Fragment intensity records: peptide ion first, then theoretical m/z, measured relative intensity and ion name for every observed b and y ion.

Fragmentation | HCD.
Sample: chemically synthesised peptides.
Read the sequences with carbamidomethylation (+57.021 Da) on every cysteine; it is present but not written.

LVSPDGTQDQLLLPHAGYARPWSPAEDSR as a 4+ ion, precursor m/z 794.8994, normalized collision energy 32
BEGIN PEAKS
> {175.119, 6} "y1"
> {213.160, 28} "b2"
> {262.151, 48} "y2"
> {300.192, 9} "b3"
> {377.178, 2} "y3"
> {506.221, 2} "y4"
> {567.269, 10} "y15 3+"
> {599.620, 17} "y16 3+"
> {636.310, 1} "y11 2+"
> {637.315, 6} "y17 3+"
> {674.310, 2} "y6"
> {717.842, 3} "y12 2+"
> {746.352, 16} "y13 2+"
> {755.391, 1} "y20 3+"
> {781.871, 23} "y14 2+"
> {793.733, 3} "y21 3+"
> {798.399, 3} "b8"
> {836.419, 2} "y22 3+"
> {850.400, 9} "y15 2+"
> {889.109, 5} "y24 3+"
> {898.927, 100} "y16 2+"
> {927.451, 5} "y25 3+"
> {955.469, 29} "y17 2+"
> {959.802, 10} "y26 3+"
> {988.813, 7} "y27 3+"
> {1012.011, 24} "y18 2+"
> {1041.485, 2} "b10"
> {1044.474, 5} "y9"
> {1068.553, 7} "y19 2+"
> {1132.582, 7} "y20 2+"
> {1190.096, 6} "y21 2+"
END PEAKS

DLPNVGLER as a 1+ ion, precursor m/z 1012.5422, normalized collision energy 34
BEGIN PEAKS
> {175.119, 50} "y1"
> {326.171, 3} "b3"
> {417.246, 2} "y3"
> {440.214, 7} "b4"
> {474.267, 7} "y4"
> {539.282, 5} "b5"
> {573.336, 5} "y5"
> {596.304, 4} "b6"
> {687.378, 4} "y6"
> {784.431, 15} "y7"
> {897.515, 100} "y8"
END PEAKS

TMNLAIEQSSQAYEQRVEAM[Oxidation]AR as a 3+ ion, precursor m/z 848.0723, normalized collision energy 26
BEGIN PEAKS
> {233.095, 6} "b2"
> {347.138, 13} "b3"
> {460.222, 6} "b4"
> {488.753, 1} "y8 2+"
> {531.260, 8} "b5"
> {553.275, 1} "y9 2+"
> {634.806, 2} "y10 2+"
> {644.344, 3} "b6"
> {670.325, 2} "y11 2+"
> {734.354, 2} "y12 2+"
> {773.386, 2} "b7"
> {777.870, 6} "y13 2+"
> {821.386, 12} "y14 2+"
> {848.441, 100} "y7"
> {885.415, 18} "y15 2+"
> {949.937, 49} "y16 2+"
> {976.499, 1} "y8"
> {1006.479, 45} "y17 2+"
> {1041.997, 43} "y18 2+"
> {1098.539, 9} "y19 2+"
> {1155.561, 13} "y20 2+"
END PEAKS

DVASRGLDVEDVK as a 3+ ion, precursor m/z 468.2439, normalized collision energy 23
BEGIN PEAKS
> {147.113, 2} "y1"
> {215.103, 18} "b2"
> {246.181, 8} "y2"
> {286.140, 1} "b3"
> {490.251, 1} "y4"
> {559.296, 9} "y10 2+"
> {589.319, 2} "y5"
> {594.815, 100} "y11 2+"
> {704.346, 1} "y6"
END PEAKS

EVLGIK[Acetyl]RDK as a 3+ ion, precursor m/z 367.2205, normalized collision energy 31
BEGIN PEAKS
> {147.113, 30} "y1"
> {294.677, 15} "y4 2+"
> {351.219, 17} "y5 2+"
> {379.730, 100} "y6 2+"
> {418.241, 12} "y3"
> {436.272, 34} "y7 2+"
> {588.346, 56} "y4"
> {701.430, 10} "y5"
> {758.452, 38} "y6"
END PEAKS